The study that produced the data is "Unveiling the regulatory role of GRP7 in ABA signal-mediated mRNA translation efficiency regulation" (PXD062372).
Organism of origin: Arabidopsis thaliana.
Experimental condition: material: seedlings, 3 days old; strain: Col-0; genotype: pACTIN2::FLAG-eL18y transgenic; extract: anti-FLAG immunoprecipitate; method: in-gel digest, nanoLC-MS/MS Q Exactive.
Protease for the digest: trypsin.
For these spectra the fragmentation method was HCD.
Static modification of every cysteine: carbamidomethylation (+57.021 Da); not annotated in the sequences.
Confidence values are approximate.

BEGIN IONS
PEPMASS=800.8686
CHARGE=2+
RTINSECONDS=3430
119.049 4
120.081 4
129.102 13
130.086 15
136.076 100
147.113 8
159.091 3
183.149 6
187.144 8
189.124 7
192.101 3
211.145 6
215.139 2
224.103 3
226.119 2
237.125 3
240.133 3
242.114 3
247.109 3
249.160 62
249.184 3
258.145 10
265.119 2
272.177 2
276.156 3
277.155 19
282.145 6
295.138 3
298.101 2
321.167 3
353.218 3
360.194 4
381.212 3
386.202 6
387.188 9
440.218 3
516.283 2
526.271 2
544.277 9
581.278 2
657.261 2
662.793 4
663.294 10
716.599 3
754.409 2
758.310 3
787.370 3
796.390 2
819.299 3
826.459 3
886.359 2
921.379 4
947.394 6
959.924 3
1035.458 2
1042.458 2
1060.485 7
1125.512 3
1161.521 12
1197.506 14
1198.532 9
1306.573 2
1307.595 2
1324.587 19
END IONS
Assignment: YLYTLCVFDQEK with a sodium ion in place of a proton (+21.982 Da); the site is not settled (prob. 0.90)
Measured neutral mass: 1599.723 Da
Interpreted peaks:
imm(F) 120.081
y(1)-18 129.102
y(1)-17 130.086
imm(Y) 136.076
y(1) 147.113
internal TL-28 187.144
internal TL 215.139
internal YT-28 237.125
internal YT-18 247.109
a(2) 249.160
y(2)-18 258.145
internal YT 265.119
y(2) 276.156
b(2) 277.155
y(3)-18 386.202
y(3)-17 387.188
b(3) 440.218
y(10)^2+ 662.793
y(7) 947.394
y(8)-18 1042.458
y(8) 1060.485
y(9) 1161.521
y(10)-18 1306.573
y(10) 1324.587